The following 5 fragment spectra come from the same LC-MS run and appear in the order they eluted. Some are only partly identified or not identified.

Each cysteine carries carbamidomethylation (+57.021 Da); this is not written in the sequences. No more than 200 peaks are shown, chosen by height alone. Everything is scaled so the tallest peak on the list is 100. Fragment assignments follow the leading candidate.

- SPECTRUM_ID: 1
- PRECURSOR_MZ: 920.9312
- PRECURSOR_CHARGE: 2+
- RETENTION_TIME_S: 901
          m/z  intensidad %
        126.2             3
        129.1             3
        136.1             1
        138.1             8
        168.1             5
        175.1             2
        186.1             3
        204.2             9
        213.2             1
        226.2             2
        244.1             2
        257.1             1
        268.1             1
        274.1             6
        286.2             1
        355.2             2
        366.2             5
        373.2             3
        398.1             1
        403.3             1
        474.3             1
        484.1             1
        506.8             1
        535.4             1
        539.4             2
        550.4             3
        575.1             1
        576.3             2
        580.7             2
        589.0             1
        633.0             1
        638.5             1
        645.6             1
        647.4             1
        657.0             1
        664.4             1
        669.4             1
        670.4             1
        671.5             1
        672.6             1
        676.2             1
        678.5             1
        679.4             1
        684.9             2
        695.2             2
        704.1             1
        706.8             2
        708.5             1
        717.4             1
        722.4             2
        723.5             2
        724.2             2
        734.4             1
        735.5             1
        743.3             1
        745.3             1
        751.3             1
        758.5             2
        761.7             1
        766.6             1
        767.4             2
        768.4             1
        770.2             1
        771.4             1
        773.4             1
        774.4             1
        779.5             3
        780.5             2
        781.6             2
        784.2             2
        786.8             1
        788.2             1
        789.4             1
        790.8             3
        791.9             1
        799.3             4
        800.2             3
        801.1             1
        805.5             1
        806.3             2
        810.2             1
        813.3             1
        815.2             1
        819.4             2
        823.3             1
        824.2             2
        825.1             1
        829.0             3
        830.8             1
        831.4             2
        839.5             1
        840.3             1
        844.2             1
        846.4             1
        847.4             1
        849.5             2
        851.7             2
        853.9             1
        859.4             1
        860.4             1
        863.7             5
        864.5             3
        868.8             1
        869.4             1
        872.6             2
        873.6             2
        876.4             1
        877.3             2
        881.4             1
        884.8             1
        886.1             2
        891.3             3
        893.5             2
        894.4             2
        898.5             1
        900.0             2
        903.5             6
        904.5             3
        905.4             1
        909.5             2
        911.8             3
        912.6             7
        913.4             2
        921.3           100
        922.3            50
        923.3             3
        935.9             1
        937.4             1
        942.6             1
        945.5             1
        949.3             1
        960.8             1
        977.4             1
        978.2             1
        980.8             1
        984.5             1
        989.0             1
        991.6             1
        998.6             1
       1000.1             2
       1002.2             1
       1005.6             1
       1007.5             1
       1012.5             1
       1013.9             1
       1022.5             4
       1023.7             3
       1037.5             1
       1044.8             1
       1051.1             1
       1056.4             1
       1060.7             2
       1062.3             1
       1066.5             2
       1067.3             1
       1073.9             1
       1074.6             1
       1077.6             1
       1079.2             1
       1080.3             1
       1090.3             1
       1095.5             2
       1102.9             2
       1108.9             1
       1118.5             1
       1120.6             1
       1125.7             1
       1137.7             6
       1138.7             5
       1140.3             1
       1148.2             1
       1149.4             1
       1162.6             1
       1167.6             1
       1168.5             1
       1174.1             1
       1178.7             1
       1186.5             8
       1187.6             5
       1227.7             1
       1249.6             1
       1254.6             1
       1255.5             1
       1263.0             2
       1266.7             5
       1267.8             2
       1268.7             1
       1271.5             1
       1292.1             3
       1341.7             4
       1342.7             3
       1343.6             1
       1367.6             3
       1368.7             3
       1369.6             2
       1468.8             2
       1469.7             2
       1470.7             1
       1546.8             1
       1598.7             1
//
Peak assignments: y1 +R = 175.1; y2 +V = 274.1; y3 +E = 403.3; y4 +F = 550.4; y5 +K = 678.5; y6 +T = 779.5; y7 +N = 893.5; y8 +E = 1022.5; y9 +N(+0.98) = 1137.7; y10 +E = 1266.7; y11 +T = 1367.6; y12 +T = 1468.8; y13^2+ +E = 799.3; y14^2+ +K = 863.7; b2 +DK = 244.1; b3 +E = 373.2; b4 +T = 474.3; b7 +TEN(+0.98) = 819.4; b9 +EN = 1062.3; b2-18 = 226.2; b3-18 = 355.2; parent-18^2+ = 911.8; y6 isotope = 780.5; y8 isotope = 1023.7; y9 isotope = 1138.7; y10 isotope = 1267.8; y11 isotope = 1368.7; y12 isotope = 1469.7
Best candidate: DKETTEN(+0.98)ENTKFEVR [0.90]; DKETTENEN(+0.98)TKFEVR [0.10]
Elemental formula: C76H121N21O32; Mass error: -0.4 ppm; Order not shown by the fragments: none

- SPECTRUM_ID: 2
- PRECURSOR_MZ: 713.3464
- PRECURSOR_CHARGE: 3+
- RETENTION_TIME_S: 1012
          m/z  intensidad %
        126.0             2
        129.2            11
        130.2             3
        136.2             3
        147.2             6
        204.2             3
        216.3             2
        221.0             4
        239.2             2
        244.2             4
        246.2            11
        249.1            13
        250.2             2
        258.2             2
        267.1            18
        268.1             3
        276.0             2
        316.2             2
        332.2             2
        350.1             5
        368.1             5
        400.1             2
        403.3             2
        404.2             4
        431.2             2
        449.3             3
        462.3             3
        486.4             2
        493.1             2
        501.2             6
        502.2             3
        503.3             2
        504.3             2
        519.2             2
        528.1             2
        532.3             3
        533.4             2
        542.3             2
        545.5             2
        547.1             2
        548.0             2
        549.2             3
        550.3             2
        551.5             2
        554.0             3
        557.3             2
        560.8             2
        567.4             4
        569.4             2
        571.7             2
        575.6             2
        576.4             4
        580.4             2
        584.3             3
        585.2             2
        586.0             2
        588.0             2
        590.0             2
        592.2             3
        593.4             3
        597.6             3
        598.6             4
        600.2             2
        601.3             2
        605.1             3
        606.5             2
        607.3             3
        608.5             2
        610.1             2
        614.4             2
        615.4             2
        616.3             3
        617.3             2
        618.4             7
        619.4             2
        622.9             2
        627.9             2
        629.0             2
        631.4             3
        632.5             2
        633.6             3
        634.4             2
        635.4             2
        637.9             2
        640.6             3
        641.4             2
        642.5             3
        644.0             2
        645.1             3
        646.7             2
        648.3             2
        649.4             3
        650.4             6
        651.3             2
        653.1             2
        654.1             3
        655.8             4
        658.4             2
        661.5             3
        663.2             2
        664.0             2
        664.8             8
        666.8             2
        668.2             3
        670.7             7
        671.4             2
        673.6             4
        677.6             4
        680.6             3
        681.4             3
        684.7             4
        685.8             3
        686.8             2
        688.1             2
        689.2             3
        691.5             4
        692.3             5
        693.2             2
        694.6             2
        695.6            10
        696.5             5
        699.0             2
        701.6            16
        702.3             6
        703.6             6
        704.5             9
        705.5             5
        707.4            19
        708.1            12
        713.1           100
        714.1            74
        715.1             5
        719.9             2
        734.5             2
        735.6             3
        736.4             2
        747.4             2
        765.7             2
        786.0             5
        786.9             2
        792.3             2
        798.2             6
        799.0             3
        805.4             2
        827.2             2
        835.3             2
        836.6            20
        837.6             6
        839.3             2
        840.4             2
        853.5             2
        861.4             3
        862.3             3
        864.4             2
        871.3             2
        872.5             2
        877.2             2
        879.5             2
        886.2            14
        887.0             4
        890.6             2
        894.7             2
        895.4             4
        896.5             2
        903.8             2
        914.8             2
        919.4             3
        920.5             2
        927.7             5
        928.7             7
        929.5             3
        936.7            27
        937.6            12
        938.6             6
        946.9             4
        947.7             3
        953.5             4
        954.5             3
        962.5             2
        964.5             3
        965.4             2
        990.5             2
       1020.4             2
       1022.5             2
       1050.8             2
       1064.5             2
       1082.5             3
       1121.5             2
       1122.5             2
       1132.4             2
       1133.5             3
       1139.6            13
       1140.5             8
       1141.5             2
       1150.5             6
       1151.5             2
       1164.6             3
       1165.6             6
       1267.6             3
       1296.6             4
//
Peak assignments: y1 +K = 147.2; y2 +V = 246.2; y4 +TD = 462.3; y6 +TE = 692.3; y8 +NF = 953.5; y9 +E = 1082.5; y10 +G = 1139.6; y11 +K = 1267.6; y13^2+ +TT = 735.6; y14^2+ +T = 786.0; y15^2+ +T = 836.6; y16^2+ +V = 886.2; y17^2+ +T = 936.7; b2 +Q(+0.98)H = 267.1; b3 +T = 368.1; b8 = 871.3; b12^2+ = 650.4; y1-18 = 129.2; b2-18 = 249.1; a2 = 239.2; parent-18^3+ = 707.4; y6 isotope = 693.2; y8 isotope = 954.5; y10 isotope = 1140.5
Best candidate: Q(+0.98)HTVTTTTKGENFTETDVK [0.99]
Elemental formula: C90H144N24O36; Mass error: -0.1 ppm; Order not shown by the fragments: Q1-H2, T14-E15, T16-D17

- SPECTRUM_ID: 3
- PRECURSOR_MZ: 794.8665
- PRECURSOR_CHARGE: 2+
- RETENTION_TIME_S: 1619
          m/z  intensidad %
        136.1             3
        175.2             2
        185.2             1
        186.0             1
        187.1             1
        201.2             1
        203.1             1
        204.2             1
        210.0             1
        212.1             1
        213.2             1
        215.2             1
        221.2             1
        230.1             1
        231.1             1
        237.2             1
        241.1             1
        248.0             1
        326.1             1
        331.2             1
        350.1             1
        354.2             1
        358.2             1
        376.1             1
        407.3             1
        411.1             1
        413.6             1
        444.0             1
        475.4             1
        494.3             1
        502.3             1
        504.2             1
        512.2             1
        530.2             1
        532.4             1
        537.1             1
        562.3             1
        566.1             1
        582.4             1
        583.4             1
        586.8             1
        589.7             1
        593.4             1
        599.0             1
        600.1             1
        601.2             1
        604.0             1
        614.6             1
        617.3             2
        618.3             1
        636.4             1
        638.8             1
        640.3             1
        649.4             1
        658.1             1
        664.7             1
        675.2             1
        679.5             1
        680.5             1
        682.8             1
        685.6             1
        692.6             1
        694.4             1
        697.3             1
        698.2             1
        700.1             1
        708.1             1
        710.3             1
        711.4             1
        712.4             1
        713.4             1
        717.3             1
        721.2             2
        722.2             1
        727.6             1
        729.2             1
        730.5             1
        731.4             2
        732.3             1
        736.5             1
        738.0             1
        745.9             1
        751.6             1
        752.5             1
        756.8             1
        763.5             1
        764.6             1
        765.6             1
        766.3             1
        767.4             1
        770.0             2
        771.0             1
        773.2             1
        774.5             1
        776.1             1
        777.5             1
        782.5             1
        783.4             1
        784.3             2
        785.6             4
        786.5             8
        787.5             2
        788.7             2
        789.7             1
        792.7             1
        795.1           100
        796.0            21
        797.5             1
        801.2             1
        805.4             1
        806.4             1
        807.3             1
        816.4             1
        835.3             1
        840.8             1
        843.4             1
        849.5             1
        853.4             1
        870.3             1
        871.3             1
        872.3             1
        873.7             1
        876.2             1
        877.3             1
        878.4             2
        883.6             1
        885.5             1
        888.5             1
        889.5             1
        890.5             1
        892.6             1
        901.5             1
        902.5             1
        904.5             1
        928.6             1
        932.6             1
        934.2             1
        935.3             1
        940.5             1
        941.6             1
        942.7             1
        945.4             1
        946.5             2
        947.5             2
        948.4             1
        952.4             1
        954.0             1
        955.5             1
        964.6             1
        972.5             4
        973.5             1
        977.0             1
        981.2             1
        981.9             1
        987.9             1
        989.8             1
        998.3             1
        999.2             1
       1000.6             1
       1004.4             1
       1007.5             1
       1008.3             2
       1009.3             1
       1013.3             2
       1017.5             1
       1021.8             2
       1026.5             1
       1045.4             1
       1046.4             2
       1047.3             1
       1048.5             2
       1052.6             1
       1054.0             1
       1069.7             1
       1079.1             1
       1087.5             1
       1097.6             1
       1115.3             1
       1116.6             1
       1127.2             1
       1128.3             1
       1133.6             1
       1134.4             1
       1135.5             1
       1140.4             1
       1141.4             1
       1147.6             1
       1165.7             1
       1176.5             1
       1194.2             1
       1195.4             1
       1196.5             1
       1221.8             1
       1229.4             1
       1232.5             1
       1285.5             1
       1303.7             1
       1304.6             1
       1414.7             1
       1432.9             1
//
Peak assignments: y1 +R = 175.2; y6 = 784.3; y7 +T = 885.5; y8 +S = 972.5; y9 +D = 1087.5; y11 +SE = 1303.7; b4 = 502.3; b5 +D = 617.3; b7 +ST = 805.4; b8 +F = 952.4; b12 = 1414.7; y8-17 = 955.5; parent-18^2+ = 785.6; imm Y = 136.1; b7 isotope = 806.4; y8 isotope = 973.5; y11 isotope = 1304.6
Best candidate: RQ(+0.98)SEDSTFYLGER [0.95]
Elemental formula: C67H101N19O26; Mass error: +1.2 ppm; Order not shown by the fragments: R1-Q2, S3-E4, Y9-E12

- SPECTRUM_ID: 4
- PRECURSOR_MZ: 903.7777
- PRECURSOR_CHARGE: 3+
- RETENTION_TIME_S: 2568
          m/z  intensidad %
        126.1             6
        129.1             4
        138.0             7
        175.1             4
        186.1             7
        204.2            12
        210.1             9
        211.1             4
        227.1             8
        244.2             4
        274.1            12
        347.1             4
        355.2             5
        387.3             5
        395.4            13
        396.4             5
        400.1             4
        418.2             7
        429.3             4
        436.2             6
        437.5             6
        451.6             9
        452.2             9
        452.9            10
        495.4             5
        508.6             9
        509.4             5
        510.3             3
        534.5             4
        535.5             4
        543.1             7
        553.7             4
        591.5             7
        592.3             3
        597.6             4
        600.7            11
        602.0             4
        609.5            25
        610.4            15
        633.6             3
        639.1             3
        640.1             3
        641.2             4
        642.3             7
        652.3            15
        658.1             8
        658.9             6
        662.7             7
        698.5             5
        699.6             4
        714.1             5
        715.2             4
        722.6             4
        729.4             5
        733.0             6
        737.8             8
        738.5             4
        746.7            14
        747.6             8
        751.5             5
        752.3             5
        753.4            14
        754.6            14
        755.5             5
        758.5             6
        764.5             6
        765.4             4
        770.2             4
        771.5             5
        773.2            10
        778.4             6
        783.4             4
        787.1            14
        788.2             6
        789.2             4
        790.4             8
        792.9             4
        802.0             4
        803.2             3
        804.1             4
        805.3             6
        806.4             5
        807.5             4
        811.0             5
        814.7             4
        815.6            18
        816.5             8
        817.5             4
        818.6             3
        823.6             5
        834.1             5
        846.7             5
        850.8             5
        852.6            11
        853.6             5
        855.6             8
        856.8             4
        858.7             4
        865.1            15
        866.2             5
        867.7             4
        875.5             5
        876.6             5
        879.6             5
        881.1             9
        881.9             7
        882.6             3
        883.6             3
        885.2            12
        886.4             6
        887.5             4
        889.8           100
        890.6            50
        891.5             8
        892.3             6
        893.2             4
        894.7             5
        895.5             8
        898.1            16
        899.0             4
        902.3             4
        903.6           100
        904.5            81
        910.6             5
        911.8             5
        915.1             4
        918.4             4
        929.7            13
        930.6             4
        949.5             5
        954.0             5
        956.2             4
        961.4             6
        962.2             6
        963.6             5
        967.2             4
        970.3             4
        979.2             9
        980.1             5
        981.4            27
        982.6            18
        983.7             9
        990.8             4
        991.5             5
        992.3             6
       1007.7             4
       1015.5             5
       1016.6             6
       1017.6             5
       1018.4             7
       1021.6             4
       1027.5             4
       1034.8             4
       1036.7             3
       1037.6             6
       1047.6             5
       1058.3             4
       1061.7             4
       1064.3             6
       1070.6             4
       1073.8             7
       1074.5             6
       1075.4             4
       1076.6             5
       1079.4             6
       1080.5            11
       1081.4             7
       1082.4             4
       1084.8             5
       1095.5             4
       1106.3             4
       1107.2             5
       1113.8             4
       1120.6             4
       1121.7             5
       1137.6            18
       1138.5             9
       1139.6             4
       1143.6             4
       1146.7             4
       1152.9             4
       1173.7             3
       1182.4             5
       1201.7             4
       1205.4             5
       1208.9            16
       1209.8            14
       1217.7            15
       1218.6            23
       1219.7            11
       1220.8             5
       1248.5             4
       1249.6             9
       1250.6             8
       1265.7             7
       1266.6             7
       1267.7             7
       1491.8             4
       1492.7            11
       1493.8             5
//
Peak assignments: y1 +R = 175.1; y5 = 652.3; y6 +T = 753.4; y7 +V = 852.6; y8 +E = 981.4; y9 +V = 1080.5; y10 +G = 1137.6; y13^2+ +PEQ = 746.7; y22^2+ = 1208.9; b7 = 790.4; b9 +LL = 1016.6; b11 +SD = 1218.6; b14^2+ +PEQ = 787.1; b15^2+ +G = 815.6; b16^2+ +V = 865.1; b17^2+ +E = 929.7; b18^2+ +V = 979.2; a4 or b8^2+ = 452.2; parent-18^3+ = 898.1; y7 isotope = 853.6; y8 isotope = 982.6; y9 isotope = 1081.4; y10 isotope = 1138.5; b11 isotope = 1219.7
Best candidate: HRQ(+0.98)GPVNLLSDPEQGVEVTGQYER [0.55]; HRQGPVN(+0.98)LLSDPEQGVEVTGQYER [0.35]

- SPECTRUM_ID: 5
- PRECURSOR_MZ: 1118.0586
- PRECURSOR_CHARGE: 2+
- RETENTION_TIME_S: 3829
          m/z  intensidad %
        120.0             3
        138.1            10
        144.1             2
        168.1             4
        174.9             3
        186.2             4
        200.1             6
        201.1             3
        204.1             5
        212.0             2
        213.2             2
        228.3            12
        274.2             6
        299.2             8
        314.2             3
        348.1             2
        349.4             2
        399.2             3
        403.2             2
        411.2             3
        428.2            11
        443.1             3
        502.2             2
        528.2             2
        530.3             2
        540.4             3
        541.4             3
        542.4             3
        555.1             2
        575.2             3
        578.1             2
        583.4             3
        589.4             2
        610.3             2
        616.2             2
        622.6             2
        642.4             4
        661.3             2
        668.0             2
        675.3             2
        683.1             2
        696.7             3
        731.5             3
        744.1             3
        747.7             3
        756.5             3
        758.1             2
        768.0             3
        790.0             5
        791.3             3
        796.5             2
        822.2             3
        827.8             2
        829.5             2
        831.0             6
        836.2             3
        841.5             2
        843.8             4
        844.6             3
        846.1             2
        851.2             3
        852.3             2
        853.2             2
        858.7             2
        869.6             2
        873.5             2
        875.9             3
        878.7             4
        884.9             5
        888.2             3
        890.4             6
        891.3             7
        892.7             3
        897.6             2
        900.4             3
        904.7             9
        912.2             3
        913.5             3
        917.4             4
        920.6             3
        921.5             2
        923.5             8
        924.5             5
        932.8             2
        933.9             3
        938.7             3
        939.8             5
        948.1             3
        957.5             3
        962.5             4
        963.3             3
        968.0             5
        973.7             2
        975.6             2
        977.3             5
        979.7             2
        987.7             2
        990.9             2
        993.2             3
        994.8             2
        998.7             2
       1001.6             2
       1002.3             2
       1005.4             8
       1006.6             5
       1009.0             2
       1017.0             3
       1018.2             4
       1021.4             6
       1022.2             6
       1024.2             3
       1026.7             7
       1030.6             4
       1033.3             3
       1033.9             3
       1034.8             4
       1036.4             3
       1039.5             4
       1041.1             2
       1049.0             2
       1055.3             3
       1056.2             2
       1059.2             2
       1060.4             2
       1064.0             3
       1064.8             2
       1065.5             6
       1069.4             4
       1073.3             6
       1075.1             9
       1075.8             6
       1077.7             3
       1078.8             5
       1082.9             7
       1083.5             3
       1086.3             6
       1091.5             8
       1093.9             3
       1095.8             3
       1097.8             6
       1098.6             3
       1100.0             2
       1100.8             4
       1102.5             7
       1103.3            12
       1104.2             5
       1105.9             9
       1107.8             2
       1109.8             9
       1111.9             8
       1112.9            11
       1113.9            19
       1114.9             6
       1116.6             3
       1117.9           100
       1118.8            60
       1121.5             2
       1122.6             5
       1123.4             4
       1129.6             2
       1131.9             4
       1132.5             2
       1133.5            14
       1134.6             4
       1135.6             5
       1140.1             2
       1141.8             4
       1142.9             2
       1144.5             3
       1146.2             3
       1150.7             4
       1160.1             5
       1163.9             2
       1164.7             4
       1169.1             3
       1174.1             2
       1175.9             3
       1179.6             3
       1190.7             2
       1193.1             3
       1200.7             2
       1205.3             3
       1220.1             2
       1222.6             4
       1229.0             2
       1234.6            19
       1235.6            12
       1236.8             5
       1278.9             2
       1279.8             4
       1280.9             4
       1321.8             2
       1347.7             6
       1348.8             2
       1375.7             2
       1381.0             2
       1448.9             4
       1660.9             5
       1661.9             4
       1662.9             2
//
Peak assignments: y2 +VR = 274.2; y3 +E = 403.2; y4 +V = 502.2; y8 = 890.4; y9 +D = 1005.4; y11 +GA = 1133.5; y12 +T = 1234.6; y13 +I = 1347.7; y16 +PDT = 1660.9; y16^2+ = 831.0; y17^2+ +F = 904.7; b3 +NLA = 299.2; b4 +Q(+0.98) = 428.2; b5 +F = 575.2; b9 = 1001.6; b10 +T = 1102.5; b4-17 = 411.2; a2 = 200.1; imm F = 120.0; y9 isotope = 1006.6; y11 isotope = 1134.6; y12 isotope = 1235.6; y13 isotope = 1348.8; y16 isotope = 1661.9
Best candidate: NLAQ(+0.98)FPDTITGADTSSLVEVR [0.99]
Elemental formula: C96H155N25O36; Mass error: -1.8 ppm; Order not shown by the fragments: N1-A3, P6-T8, G11-A12, T14-L17, V20-R21

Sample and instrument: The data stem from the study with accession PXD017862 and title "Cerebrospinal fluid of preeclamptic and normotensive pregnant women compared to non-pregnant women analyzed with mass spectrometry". The sample under study is from Homo sapiens. The sample: material: cerebrospinal fluid. Protease for the digest: trypsin. For these measurements the instrument was Orbitrap Fusion Lumos and fragmentation was done by HCD. Fragment m/z values are accurate only to about 0.5.